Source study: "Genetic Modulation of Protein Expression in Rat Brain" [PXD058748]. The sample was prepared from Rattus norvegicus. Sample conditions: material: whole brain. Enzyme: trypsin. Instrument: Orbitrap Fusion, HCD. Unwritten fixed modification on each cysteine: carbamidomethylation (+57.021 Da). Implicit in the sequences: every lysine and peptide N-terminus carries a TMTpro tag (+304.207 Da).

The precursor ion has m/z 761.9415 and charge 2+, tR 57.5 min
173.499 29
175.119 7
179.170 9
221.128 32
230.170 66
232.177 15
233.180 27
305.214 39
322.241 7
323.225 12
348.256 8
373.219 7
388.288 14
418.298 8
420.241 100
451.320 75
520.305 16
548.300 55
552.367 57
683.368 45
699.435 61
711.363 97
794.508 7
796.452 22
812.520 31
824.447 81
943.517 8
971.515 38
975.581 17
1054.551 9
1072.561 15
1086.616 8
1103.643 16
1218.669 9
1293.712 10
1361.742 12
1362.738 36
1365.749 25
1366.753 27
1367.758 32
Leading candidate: DQYLFTK
Conf.: 0.99
Modifications: only the fixed ones; Chemical formula: C59[13C]14H113N11[15N]4O19; Precursor mass error: -0.2 ppm; Share of listed intensity explained: 67%; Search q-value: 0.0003; Taxon: Rattus norvegicus; Neutral mass: 1521.868 Da
Annotation:
cleaved tag	305.21
b1	420.24
y1	451.32
a2	520.31
b2	548.30
y2	552.37
a3	683.37
y3	699.44
b3	711.36
y4-H2O	794.51
a4	796.45
y4	812.52
b4	824.45
a5	943.52
b5	971.52
y5	975.58
b6-H2O	1054.55
b6	1072.56
y6-NH3	1086.62
y6	1103.64